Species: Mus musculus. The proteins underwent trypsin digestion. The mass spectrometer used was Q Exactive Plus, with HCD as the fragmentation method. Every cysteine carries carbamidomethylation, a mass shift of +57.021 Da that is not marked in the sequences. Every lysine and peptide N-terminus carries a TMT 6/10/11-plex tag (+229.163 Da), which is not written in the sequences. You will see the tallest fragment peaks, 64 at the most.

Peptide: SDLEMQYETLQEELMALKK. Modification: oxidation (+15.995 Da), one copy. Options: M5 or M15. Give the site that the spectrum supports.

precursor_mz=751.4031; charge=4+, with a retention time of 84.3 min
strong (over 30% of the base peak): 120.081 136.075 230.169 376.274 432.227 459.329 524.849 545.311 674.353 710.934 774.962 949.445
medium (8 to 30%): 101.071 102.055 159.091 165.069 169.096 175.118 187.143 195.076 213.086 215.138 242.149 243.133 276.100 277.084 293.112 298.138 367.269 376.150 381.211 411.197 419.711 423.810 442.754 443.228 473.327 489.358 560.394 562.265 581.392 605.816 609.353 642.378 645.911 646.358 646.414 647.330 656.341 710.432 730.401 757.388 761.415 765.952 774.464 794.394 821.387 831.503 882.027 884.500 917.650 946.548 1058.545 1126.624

Answer: M5 (SDLEM[Oxidation]QYETLQEELMALKK). On the basis of y5^2+ at 524.849, y8^2+ at 710.432 and b6 at 949.445, the site that fits is M5, not M15.

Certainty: 99%
Explained peaks: [(376.274, "y1"), (367.269, "y2^2+"), (423.810, "y3^2+"), (917.650, "y4"), (459.329, "y4^2+"), (524.849, "y5^2+"), (581.392, "y6^2+"), (645.911, "y7^2+"), (710.432, "y8^2+"), (774.464, "y9^2+"), (432.227, "b2"), (545.311, "b3"), (674.353, "b4"), (821.387, "b5"), (949.445, "b6"), (765.952, "y9-NH3^2+"), (656.341, "b4-H2O"), (757.388, "b5-CH4SO"), (646.358, "a4"), (187.143, "int. TL-CO"), (215.138, "int. TL"), (242.149, "int. LQ"), (243.133, "int. LE"), (276.100, "int. M[Oxidation]Q"), (277.084, "int. EM[Oxidation]"), (293.112, "int. YE"), (101.071, "imm Q"), (102.055, "imm E"), (136.075, "imm Y"), (230.169, "cleaved tag"), (646.414, "y7^2+ M+1"), (710.934, "y8^2+ M+1"), (774.962, "y9^2+ M+1")]